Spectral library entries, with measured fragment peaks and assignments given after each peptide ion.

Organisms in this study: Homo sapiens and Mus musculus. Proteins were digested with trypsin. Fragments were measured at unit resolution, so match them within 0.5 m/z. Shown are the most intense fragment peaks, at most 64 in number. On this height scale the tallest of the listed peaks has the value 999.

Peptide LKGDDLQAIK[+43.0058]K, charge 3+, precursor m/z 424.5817
385.9   999 b7++
502.4   912 y4
642.3   398 b6
628.1   328
376.9   321 b7-H2O++
315.8   320 y5++
431.3   308 y3
413.0   276
660.4   269
321.8   266 b6++
503.4   240 y4 isotope
307.8   228
407.4   219
602.4   212
416.0   211
306.9   204
403.5   194
529.3   191 b5
414.1   175
630.4   156 y5
563.5   152 b10++
513.3   128
613.4   126 y5-NH3
633.3   125
485.4   123
251.8   122 y4++
531.4   121
319.2   121
173.1   105
643.4   98 b6 isotope
242.2   97 b2
260.2   97
318.2   92 y2
190.1   87
129.1   85 y1-H2O
516.0   85 y9++
217.2   84
770.4   68 b7
554.6   67
185.2   52
245.1   52
147.2   50 y1
169.1   44
213.2   43
771.5   41 b7 isotope
733.4   39
713.4   37
243.2   36
734.5   32
130.1   25
175.2   23
216.2   23 y3++
728.4   22
841.6   18
218.2   16
127.0   16
195.0   15
186.2   13
197.2   12
183.2   11
240.2   11
246.1   11
214.2   11
211.1   11
Confidence: 90%